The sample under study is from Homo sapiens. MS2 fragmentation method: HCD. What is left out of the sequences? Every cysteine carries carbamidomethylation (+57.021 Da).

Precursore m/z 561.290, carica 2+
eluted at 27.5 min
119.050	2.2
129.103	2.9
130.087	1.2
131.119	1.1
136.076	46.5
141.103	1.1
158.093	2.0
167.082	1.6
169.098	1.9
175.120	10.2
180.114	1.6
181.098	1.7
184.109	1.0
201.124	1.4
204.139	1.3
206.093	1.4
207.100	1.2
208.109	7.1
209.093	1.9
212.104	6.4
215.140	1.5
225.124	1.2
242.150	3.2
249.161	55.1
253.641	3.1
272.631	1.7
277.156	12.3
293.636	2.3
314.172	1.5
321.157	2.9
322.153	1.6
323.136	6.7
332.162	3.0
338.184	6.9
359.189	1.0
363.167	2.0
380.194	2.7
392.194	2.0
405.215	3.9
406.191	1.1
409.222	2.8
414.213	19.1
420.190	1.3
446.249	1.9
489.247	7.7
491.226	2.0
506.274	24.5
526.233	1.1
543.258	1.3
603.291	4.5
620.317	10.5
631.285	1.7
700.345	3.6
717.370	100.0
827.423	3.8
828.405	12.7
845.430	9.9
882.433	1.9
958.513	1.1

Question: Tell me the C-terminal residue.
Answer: Arginine (R).

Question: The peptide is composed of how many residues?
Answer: Residue count: 9.

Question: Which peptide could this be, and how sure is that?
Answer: YLQPNPAYR
Est. probability: 0.99

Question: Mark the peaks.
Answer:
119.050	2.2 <unassigned>
129.103	2.9 <unassigned>
130.087	1.2 <unassigned>
131.119	1.1 <unassigned>
136.076	46.5 <imm. Y>
141.103	1.1 <int. PA-28>
158.093	2.0 <y1-17>
167.082	1.6 <unassigned>
169.098	1.9 <int. PA>
175.120	10.2 <y1>
180.114	1.6 <unassigned>
181.098	1.7 <unassigned>
184.109	1.0 <int. PN-28>
201.124	1.4 <unassigned>
204.139	1.3 <unassigned>
206.093	1.4 <unassigned>
207.100	1.2 <unassigned>
208.109	7.1 <unassigned>
209.093	1.9 <unassigned>
212.104	6.4 <int. PN>
215.140	1.5 <unassigned>
225.124	1.2 <unassigned>
242.150	3.2 <int. LQ>
249.161	55.1 <a2>
253.641	3.1 <y4^2>
272.631	1.7 <unassigned>
277.156	12.3 <b2>
293.636	2.3 <unassigned>
314.172	1.5 <unassigned>
321.157	2.9 <y2-17>
322.153	1.6 <unassigned>
323.136	6.7 <unassigned>
332.162	3.0 <int. PAY>
338.184	6.9 <y2>
359.189	1.0 <y6^2>
363.167	2.0 <unassigned>
380.194	2.7 <int. PNPA>
392.194	2.0 <y3-17>
405.215	3.9 <b3>
406.191	1.1 <unassigned>
409.222	2.8 <y3>
414.213	19.1 <unassigned>
420.190	1.3 <unassigned>
446.249	1.9 <unassigned>
489.247	7.7 <y4-17>
491.226	2.0 <unassigned>
506.274	24.5 <y4>
526.233	1.1 <unassigned>
543.258	1.3 <int. PNPAY>
603.291	4.5 <y5-17>
620.317	10.5 <y5>
631.285	1.7 <unassigned>
700.345	3.6 <y6-17>
717.370	100.0 <y6>
827.423	3.8 <unassigned>
828.405	12.7 <y7-17>
845.430	9.9 <y7>
882.433	1.9 <unassigned>
958.513	1.1 <y8>

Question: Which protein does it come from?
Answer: Endophilin-A3 (SH3GL3, Q99963), residues 57 to 65.

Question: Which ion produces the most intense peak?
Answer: The m/z 717.370 peak is y6, meaning the last 6 residues (PNPAYR), charge 1+.

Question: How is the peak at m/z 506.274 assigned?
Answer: m/z 506.274 is labelled y4, which refers to the last 4 residues (PAYR), charge 1+.

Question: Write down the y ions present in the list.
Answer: y1, y2, y3, y4, y5, y6, y7 and y8.